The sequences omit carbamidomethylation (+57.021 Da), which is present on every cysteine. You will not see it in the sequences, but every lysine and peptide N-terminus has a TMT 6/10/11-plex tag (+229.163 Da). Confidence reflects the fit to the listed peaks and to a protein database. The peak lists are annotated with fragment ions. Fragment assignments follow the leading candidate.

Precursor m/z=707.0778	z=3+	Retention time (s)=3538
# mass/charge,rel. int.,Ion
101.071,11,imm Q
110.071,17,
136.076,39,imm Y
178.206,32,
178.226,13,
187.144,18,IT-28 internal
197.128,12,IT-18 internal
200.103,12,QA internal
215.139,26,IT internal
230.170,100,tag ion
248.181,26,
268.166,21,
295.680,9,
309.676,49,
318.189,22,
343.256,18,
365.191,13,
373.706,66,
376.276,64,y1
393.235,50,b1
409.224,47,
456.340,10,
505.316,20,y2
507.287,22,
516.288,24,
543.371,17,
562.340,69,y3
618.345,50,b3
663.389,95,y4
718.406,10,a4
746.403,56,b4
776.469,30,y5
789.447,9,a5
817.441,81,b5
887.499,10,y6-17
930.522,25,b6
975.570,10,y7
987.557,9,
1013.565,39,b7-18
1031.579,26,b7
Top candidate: YPQQAITIAQITGEK
Posterior probability: 99%
Alternatives: n/a
Modifications: only the fixed ones; Theoretical neutral mass: 2118.2090 Da; Explained intensity: 68%; Source protein: MICOS complex subunit Mic26 (Apoo, Q9DCZ4); Taxon: Mus musculus; Specificity: one end was not made by the enzyme

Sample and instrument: Sample organism: Mus musculus. Digestion was done with trypsin. Instrument: LTQ Orbitrap Elite; fragmentation: HCD.